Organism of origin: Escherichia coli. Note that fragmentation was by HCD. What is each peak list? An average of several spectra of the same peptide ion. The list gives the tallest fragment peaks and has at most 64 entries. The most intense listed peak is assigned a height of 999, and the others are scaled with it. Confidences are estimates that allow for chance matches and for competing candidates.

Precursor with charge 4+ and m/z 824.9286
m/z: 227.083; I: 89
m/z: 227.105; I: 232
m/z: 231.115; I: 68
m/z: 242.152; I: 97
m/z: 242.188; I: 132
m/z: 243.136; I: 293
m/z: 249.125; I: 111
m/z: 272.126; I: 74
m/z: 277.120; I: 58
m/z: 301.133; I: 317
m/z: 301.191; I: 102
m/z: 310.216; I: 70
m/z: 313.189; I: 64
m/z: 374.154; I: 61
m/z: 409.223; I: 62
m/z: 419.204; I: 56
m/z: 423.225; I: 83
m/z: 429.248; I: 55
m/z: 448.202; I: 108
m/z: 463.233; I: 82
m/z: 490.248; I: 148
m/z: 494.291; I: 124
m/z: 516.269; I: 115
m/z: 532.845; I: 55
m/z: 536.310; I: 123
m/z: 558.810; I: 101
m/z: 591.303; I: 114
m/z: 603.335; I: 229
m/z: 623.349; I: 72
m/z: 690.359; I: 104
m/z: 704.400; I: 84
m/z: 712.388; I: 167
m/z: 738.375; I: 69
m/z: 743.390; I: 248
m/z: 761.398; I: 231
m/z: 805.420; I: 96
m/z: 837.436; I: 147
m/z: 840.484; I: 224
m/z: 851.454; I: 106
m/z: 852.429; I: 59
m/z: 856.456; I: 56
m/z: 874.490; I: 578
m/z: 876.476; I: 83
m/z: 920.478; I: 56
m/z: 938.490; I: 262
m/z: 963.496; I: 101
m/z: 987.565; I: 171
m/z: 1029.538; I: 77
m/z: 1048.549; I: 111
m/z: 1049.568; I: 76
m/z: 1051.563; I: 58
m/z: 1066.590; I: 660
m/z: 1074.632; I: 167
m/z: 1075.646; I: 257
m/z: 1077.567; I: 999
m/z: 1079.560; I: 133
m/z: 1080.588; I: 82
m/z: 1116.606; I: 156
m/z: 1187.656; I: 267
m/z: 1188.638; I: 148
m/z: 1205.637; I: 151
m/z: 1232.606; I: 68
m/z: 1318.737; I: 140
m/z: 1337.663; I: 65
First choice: (+57.02)-WGFVGAPLH(+57.02)DPCTIAWLLKPELFTSVER
Probability correct: 75%
Not ruled out: (+57.02)-WGFVGAPLHD(+57.02)PCTIAWLLKPELFTSVER [10%]
Too few site-determining ions to place the modification firmly.
From protein: Pyrimidine-specific ribonucleoside hydrolase RihA (rihA, P41409)
Protein positions: 232-259
Protein's organism: Escherichia coli
Fragment annotation (best match): y9 = 1077.567, b2 = 301.133, y10-H2O = 1187.656, y10++ = 603.335, y10 = 1205.637, y4 = 490.248, y10-NH3 = 1188.638, y11 = 1318.737, b9 = 1079.560, y5 = 591.303, b3 = 448.202, y7 = 851.454, y8-NH3 = 963.496, y6 = 738.375